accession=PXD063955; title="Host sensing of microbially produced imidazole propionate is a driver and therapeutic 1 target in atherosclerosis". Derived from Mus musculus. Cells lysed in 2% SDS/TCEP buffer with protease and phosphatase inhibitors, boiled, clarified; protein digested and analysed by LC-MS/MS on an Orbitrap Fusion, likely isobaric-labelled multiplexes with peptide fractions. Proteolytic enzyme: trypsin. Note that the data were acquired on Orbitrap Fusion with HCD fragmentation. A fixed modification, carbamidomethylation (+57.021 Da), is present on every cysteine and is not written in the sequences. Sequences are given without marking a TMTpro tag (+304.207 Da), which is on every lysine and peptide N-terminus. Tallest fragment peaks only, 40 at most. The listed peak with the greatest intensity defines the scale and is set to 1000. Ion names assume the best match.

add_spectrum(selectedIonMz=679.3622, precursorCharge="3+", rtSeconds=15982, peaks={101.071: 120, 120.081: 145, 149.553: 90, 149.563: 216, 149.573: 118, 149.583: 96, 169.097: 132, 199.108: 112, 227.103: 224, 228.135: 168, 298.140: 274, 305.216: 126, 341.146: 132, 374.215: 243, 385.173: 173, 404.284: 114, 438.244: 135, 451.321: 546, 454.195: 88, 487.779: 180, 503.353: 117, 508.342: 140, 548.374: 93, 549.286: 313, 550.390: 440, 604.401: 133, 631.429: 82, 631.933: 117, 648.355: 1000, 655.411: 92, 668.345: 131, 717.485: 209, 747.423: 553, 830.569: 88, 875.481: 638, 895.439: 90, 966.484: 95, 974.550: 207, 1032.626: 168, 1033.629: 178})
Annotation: 549.286 -> b(2) +ED, 648.355 -> b(3) +V, 747.423 -> b(4) +V, 875.481 -> b(5) +Q, 974.550 -> b(6) +V, 298.140 -> int. PAE, 385.173 -> int. SPAE, 101.071 -> Imm-Q, 305.216 -> intact tag
Best hit: EDVVQVLSSPAESSSVV
Match confidence: 0.90
Elemental formula: C81[13C]7H147N19[15N]2O33 | Mass error: +0.1 ppm | Intensity explained: 41% | Bonds covered: 5 of 16 | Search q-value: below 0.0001 | Protein: Death domain-containing membrane protein NRADD (Nradd, Q8CJ26) | Organism: Mus musculus | Observed mass: 2035.065 Da
Likely co-fragmented peptide: VVTLLSDPENIVK (3+, m/z 679.08): 451.321 -> y(1), 503.353 -> b(2), 550.390 -> y(2), 604.401 -> b(3), 717.485 -> b(4), 830.569 -> b(5), 1032.626 -> b(7)